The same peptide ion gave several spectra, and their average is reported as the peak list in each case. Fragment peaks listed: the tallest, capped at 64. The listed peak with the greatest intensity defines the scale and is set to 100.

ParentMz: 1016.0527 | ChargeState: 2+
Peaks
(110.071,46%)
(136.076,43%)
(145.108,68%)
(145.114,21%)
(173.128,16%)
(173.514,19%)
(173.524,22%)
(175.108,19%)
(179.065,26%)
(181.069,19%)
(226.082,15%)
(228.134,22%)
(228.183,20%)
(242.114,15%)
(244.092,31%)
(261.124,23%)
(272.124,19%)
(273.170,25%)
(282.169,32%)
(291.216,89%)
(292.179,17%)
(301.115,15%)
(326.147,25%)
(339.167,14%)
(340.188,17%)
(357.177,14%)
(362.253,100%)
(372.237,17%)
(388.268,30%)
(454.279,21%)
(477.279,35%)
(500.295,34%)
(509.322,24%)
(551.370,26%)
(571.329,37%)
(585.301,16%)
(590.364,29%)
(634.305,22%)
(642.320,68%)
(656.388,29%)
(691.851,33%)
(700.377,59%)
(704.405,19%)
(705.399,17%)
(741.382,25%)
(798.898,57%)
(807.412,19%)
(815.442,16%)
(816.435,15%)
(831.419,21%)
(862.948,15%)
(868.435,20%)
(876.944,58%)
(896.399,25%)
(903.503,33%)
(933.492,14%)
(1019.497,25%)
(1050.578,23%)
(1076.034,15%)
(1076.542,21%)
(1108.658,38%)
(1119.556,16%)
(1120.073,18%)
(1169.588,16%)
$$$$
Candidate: [iTRAQ4plex]-HPYFYAPELLFFAK[iTRAQ4plex] (prob. 0.99)
PTMs: an iTRAQ 4-plex tag on the N-terminus and an iTRAQ 4-plex tag on K14
Elemental formula: C98[13C]6H143N19[15N]2O21
Calculated mass: 2030.0909 Da
Explained intensity: 27%
Residues the ladder does not order: P2-A6, P7-L10
Fragment assignments: 110.071 = immonium H, 136.076 = immonium Y, 145.108 = intact tag, 282.169 = b1, 291.216 = y1, 340.188 = PEL internal, 362.253 = y2, 509.322 = y3, 656.388 = y4, 1108.658 = y8

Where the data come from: In terms of species, the sample is from Plasmodium falciparum. Fragmentation = HCD.